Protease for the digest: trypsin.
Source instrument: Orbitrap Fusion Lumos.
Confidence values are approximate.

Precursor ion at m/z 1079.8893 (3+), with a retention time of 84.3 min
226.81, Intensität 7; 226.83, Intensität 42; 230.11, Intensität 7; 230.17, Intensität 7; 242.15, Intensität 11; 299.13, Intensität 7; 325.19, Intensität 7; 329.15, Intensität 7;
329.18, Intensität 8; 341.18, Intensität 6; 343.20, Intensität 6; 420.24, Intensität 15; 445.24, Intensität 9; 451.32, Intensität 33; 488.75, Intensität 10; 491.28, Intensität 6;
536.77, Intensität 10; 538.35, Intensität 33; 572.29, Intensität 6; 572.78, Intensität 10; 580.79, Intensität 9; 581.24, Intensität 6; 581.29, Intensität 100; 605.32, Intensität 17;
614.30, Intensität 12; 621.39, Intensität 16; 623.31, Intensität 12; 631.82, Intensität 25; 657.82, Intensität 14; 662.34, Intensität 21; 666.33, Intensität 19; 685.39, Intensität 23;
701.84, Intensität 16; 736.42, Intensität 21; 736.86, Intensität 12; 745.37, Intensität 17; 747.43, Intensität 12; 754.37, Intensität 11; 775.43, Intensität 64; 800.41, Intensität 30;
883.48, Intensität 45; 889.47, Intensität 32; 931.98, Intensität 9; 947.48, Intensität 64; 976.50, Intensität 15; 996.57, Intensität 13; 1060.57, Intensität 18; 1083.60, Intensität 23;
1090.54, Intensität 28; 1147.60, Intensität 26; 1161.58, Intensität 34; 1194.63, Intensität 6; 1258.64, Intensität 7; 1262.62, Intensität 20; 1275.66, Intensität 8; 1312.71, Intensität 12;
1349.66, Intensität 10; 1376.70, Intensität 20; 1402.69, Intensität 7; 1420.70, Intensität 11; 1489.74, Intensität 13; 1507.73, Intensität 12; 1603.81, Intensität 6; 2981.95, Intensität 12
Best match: [+304.2071]-DANGINSNATSASLQLTQSIFDM[+15.9949]SK[+304.2071] (confidence 0.99)
Modified residues: a TMTpro tag on the N-terminus, oxidation on M23 and a TMTpro tag on K25 | Elemental formula: C124[13C]14H227N33[15N]4O49S | Precursor error: -0.6 ppm | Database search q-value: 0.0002 | Measured neutral mass: 3236.646 Da | Order not shown by the fragments: L14-L16
Matched peaks:
| m/z | ion |
|---|---|
| 230.11 | int(TQ) |
| 242.15 | int(LQ) |
| 329.18 | int(SLQ) |
| 343.20 | y3 2+ |
| 420.24 | b1 |
| 451.32 | y1 |
| 491.28 | b2 |
| 538.35 | y2 |
| 605.32 | b3 |
| 621.39 | y3-CH4SO |
| 662.34 | b4 |
| 685.39 | y3 |
| 747.43 | a5 |
| 775.43 | b5 |
| 800.41 | y4 |
| 883.48 | y5-CH4SO |
| 889.47 | b6 |
| 947.48 | y5 |
| 976.50 | b7 |
| 996.57 | y6-CH4SO |
| 1060.57 | y6 |
| 1083.60 | y7-CH4SO |
| 1090.54 | b8 |
| 1147.60 | y7 |
| 1161.58 | b9 |
| 1258.64 | y8-NH3 |
| 1262.62 | b10 |
| 1275.66 | y8 |
| 1312.71 | y9-CH4SO |
| 1349.66 | b11 |
| 1376.70 | y9 |
| 1402.69 | b12-H2O |
| 1420.70 | b12 |
| 1507.73 | b13 |